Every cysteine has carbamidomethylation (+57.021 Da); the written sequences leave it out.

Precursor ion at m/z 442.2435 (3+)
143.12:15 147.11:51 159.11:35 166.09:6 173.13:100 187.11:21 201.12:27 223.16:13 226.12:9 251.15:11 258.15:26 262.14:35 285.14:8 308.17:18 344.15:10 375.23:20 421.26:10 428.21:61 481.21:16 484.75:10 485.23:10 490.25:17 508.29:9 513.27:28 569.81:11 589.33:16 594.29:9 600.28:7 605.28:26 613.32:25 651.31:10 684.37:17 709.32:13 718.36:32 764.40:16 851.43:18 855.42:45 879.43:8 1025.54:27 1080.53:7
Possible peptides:
1. VSIGIHIDDIDK - 99%
PTMs: none | Formula: C58H97N15O20 | Theoretical neutral mass: 1323.7034 Da | Error: +3.9 ppm | Explained intensity: 79% | Cleavages seen: 11 of 11 | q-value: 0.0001 | Precursor neutral mass: 1323.709 Da | Stretches of unproven order: none
Marked peaks:
y1: 147.11
y2: 262.14
y3: 375.23
y4: 490.25
y5: 605.28
y6: 718.36
y7: 855.42
y7^2: 428.21
y8^2: 484.75
y9: 1025.54
y9^2: 513.27
y10^2: 569.81
y11^2: 613.32
b2: 187.11
a2: 159.11
internal SI-28: 173.13
internal SI: 201.12
internal IH-28: 223.16
internal IH: 251.15
internal SIG: 258.15
internal GIH: 308.17
internal IDD: 344.15
internal IGIH: 421.26
internal HIDD: 481.21

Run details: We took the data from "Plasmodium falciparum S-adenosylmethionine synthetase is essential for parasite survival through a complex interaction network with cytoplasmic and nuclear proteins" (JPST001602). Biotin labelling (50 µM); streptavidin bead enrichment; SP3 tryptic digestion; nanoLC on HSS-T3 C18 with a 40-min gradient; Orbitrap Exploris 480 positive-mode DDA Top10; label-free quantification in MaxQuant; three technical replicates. Sample conditions: organism: Plasmodium falciparum; strain: NF54; extract: streptavidin pull-down of biotinylated proteins; method: nanoLC-MS/MS Orbitrap Exploris 480 DDA positive mode. The protein sample was treated with trypsin for digestion. Ions fragmented via HCD.